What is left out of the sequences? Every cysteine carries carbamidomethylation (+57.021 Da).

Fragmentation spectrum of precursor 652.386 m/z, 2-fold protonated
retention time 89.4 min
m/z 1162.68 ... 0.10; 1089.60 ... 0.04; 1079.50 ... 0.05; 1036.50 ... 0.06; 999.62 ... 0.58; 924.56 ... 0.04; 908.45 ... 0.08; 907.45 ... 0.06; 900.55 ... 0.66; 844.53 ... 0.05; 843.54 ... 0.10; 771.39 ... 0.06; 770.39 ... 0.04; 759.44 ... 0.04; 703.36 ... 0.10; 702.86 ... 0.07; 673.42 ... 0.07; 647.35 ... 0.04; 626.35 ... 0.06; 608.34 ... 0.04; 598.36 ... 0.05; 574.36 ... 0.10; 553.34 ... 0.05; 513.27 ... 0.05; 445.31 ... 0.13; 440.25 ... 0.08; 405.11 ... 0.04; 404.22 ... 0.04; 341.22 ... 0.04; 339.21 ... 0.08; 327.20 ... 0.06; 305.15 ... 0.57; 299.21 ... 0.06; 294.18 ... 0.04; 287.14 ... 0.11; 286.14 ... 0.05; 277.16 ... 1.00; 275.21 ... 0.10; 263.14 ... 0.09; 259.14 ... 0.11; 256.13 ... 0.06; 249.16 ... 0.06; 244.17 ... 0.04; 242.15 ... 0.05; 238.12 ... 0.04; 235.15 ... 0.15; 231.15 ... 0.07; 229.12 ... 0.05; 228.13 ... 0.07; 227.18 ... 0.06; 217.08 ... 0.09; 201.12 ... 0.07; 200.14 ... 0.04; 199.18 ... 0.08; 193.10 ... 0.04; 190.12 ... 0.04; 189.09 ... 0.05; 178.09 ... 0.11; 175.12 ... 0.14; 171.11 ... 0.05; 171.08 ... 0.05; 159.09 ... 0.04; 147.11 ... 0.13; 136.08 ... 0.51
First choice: (ac)-VYVGGLVEGIKK, medium, 80% / another sequence or form, very low, 20%
Measured neutral mass: 1302.757 Da
Ion assignments:
Imm-Y: 136.08
y1: 147.11
int GL: 171.11
int VE-CO: 201.12
int GGL: 228.13
int VE: 229.12
int YV-CO: 235.15
int YV: 263.14
y2: 275.21
a2: 277.16
int VEG: 286.14
b2-H2O: 287.14
int GIK: 299.21
b2: 305.15
int VGGL: 327.20
b3: 404.22
y4: 445.31
y5: 574.36
y6: 673.42
y8: 843.54
y9: 900.55
y10: 999.62
y11: 1162.68

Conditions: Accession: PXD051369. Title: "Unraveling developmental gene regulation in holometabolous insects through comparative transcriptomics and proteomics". The analysed material came from Bombyx mori. Sample details: material: whole animal; time: pupa, day 3 post-pupation; stage: pupa. For digestion, trypsin was used. Which instrument and fragmentation? Orbitrap Exploris 480 and HCD.